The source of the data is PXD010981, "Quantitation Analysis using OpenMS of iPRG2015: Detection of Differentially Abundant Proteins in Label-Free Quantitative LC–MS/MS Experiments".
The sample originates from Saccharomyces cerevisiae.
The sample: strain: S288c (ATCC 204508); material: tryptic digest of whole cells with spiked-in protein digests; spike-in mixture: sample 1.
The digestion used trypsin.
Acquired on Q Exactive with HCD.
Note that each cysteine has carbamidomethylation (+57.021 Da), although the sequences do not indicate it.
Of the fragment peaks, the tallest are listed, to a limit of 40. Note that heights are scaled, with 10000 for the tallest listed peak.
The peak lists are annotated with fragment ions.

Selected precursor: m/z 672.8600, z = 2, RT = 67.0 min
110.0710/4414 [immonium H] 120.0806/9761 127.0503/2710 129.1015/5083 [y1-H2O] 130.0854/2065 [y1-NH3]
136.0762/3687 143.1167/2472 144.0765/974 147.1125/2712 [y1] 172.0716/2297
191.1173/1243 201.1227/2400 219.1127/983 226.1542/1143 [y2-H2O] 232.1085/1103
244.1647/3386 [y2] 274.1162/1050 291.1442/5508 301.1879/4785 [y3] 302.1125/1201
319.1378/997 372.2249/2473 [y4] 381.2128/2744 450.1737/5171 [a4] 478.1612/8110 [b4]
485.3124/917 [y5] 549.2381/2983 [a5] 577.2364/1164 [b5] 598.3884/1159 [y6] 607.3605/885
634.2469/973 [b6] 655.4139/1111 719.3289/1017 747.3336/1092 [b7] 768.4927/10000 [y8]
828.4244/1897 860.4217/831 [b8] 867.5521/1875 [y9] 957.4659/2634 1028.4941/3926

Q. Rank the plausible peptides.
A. [Gln->pyro-Glu]-QNDHVGIILAGPK
Assignment confidence: high